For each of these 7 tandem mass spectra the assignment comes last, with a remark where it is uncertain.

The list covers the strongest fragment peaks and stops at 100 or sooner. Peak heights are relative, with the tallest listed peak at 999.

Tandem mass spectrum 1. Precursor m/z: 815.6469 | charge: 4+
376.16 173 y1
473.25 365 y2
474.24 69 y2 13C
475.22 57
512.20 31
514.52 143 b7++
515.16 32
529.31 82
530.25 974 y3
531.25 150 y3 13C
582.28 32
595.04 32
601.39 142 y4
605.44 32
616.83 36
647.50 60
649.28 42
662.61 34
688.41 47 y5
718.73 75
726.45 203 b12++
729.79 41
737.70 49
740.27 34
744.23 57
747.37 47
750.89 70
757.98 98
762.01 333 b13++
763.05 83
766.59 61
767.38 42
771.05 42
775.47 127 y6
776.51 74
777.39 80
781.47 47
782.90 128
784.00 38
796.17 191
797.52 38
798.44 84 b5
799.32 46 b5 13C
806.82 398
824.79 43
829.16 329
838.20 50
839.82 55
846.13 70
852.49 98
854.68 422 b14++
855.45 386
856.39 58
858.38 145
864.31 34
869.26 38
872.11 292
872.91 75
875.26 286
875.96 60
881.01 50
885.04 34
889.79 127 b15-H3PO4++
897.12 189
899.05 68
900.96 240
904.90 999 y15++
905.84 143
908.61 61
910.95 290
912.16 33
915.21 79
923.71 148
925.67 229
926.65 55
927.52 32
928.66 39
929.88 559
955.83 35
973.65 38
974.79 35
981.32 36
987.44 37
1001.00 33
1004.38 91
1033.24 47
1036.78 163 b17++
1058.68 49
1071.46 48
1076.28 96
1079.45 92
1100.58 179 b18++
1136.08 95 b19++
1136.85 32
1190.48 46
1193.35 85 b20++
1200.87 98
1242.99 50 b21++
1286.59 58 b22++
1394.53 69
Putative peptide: [+229.1629]-DAPERDDPPASAAWS[+79.9663]PVQADVSSAGPK[+229.1629]
Conf.: very high, 99%
Next best: none close
Calculated monoisotopic mass: 3258.5600 Da; Bonds covered: 15 of 26; Taxon: Homo sapiens

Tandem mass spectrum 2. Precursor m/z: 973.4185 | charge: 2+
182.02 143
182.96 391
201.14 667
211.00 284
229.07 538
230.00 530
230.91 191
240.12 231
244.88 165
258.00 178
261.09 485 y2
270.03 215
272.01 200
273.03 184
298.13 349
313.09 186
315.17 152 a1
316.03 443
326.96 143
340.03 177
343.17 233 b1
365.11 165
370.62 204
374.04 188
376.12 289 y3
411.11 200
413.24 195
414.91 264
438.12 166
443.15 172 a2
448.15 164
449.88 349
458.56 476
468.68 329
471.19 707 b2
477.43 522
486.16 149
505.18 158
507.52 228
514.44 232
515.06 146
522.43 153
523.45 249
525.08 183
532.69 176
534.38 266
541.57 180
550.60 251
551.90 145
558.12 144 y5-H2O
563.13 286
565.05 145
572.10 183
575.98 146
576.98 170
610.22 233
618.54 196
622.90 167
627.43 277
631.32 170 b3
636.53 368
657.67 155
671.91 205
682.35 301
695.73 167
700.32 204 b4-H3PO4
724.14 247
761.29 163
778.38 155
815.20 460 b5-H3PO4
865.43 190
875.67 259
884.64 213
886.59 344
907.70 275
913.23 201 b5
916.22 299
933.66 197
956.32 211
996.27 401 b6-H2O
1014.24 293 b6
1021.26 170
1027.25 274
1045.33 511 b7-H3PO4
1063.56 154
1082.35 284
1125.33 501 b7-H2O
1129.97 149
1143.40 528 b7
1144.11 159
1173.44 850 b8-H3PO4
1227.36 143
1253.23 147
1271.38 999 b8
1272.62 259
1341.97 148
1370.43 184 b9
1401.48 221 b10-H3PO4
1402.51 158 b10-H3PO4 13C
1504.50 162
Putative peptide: [+229.1629]-LQC[+57.0215]S[+79.9663]DTEQVEADLE
Conf.: very high, 99%
Next best: none close
Calculated monoisotopic mass: 1944.8227 Da; Bonds covered: 10 of 13; Taxon: Homo sapiens

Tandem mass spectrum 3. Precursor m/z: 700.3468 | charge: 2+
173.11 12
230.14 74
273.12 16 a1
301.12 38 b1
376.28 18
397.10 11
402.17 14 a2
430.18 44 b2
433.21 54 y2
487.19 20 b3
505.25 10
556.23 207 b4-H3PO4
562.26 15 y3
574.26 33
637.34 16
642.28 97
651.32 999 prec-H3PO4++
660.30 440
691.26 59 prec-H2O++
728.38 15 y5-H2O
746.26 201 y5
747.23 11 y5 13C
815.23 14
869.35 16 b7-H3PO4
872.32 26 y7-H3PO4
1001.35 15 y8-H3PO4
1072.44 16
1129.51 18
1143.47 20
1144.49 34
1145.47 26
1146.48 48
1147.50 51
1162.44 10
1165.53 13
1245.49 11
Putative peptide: [+229.1629]-AEGS[+79.9663]PSEGK[+229.1629]
Conf.: high, 95%
Next best: none close
Calculated monoisotopic mass: 1398.6798 Da; Bonds covered: 6 of 8; Taxon: Homo sapiens

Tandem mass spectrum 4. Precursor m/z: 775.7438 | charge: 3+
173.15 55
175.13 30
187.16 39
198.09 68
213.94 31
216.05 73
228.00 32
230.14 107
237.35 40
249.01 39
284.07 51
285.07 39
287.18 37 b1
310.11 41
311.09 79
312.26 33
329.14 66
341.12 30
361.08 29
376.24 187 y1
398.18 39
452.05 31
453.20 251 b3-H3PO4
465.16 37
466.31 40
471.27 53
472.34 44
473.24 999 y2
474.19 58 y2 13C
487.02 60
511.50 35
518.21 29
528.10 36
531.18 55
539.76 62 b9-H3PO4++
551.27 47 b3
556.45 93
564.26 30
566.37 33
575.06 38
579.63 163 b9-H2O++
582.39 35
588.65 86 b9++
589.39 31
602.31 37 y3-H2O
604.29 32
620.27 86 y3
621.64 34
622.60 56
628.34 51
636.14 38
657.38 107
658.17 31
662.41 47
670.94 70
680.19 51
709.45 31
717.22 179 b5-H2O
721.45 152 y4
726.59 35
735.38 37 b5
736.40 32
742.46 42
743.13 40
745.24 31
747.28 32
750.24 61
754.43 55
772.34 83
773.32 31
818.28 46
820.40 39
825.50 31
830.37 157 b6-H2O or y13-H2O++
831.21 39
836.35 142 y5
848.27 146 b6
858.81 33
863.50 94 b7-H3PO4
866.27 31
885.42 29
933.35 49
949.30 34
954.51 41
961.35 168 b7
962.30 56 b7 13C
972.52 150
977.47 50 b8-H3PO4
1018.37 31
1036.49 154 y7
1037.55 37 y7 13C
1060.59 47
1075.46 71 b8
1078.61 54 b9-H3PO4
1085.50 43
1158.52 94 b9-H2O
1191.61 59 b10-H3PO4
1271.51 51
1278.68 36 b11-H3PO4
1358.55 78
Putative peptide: [+229.1629]-GPS[+79.9663]PSLLNTISLDTM[+15.9949]PK[+229.1629]
Conf.: very high, 98%
Next best: none close
Calculated monoisotopic mass: 2324.2104 Da; Bonds covered: 13 of 16; Taxon: Homo sapiens

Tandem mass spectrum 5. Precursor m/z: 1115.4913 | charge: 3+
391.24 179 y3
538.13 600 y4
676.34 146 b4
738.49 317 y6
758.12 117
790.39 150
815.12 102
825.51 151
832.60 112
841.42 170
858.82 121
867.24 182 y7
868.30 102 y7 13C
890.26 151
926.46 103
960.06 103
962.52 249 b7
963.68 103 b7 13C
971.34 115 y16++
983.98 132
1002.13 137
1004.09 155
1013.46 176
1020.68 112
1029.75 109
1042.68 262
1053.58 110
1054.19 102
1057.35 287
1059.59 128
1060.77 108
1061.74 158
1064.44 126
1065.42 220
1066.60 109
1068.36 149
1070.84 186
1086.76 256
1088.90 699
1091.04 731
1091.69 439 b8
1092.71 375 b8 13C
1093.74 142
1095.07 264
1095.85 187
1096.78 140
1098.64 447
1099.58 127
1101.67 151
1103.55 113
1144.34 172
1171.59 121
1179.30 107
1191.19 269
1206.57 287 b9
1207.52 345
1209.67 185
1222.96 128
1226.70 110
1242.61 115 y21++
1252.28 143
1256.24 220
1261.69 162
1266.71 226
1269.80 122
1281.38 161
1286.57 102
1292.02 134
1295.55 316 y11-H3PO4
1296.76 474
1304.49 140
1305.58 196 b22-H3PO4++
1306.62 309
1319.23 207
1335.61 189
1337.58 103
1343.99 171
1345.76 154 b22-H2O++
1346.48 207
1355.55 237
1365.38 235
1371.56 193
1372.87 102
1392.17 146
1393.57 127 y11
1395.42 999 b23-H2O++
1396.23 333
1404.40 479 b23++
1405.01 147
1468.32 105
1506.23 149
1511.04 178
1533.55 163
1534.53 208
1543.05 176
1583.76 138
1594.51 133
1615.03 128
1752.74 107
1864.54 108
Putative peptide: [+229.1629]-YGLLANTEDPTEM[+15.9949]ASLDS[+79.9663]DEETVFESR
Conf.: low, 55%
Next best: [+229.1629]-YGLLANTEDPTEM[+15.9949]AS[+79.9663]LDSDEETVFESR (very low, 35%); [+229.1629]-YGLLANTEDPT[+79.9663]EM[+15.9949]ASLDSDEETVFESR (very low, 5%)
The doubt is over which residue is modified.
Taxon: Homo sapiens

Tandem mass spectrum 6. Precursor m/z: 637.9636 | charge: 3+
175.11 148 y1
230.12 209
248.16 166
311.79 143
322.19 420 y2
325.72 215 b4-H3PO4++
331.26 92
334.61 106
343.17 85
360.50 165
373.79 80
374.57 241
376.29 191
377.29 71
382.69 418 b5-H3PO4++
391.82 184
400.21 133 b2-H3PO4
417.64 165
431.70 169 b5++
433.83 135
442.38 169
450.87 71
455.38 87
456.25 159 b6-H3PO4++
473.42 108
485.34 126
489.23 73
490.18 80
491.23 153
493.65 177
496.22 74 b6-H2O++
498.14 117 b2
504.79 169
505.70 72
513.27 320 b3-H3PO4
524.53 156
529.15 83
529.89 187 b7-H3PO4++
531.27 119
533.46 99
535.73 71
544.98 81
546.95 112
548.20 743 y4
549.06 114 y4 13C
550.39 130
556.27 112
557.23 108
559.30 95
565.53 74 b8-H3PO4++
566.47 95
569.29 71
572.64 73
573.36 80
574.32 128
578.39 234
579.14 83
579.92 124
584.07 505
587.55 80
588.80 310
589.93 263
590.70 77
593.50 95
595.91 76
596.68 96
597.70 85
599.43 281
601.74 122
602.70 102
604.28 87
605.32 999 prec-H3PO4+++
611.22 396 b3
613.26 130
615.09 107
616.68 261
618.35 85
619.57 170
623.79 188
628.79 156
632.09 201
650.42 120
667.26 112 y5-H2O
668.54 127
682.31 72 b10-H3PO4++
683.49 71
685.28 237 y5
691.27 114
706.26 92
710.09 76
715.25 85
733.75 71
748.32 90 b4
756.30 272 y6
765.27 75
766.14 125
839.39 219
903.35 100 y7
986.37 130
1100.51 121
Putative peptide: [+229.1629]-TS[+79.9663]IHNFM[+15.9949]AHPEFR
Conf.: high, 85%
Next best: [+229.1629]-T[+79.9663]SIHNFM[+15.9949]AHPEFR (very low, 15%)
The doubt is over which residue is modified.
Calculated monoisotopic mass: 1910.8702 Da; Bonds covered: 10 of 12; Taxon: Homo sapiens

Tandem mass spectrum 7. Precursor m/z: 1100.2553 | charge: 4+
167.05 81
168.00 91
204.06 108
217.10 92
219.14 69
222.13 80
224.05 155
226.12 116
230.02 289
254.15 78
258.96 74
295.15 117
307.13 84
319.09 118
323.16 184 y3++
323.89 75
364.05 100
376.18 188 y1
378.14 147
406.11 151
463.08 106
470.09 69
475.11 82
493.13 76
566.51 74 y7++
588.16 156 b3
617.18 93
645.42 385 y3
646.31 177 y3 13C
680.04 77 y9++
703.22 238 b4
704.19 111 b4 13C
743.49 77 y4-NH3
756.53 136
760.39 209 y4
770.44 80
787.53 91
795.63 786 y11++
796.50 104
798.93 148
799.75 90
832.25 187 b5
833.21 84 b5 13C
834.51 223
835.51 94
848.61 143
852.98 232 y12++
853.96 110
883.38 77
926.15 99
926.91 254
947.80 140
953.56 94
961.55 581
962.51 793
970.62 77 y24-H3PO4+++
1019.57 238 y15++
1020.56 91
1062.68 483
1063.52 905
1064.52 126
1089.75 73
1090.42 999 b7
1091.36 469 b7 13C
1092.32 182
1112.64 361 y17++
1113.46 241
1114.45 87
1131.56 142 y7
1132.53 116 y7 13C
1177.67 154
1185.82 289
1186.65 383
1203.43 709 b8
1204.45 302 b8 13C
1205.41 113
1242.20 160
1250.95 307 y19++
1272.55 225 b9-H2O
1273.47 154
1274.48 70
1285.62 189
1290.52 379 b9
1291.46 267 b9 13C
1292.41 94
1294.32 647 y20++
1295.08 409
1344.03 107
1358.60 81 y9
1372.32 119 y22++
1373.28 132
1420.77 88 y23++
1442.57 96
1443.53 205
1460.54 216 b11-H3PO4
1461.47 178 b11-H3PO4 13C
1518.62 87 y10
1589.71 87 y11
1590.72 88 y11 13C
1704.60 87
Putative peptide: [+229.1629]-TQEDEEEISTS[+79.9663]PGVSEFVSDAFDAC[+57.0215]NLNQEDLRK[+229.1629]
Conf.: high, 90%
Next best: none close
Calculated monoisotopic mass: 4396.9936 Da; Bonds covered: 20 of 33; Taxon: Homo sapiens

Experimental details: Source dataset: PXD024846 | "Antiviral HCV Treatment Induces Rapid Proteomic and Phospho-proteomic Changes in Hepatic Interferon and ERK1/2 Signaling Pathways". In terms of species, the sample is from Homo sapiens. These spectra were measured on Orbitrap Fusion. Fragments were measured at unit resolution, so match them within 0.5 m/z.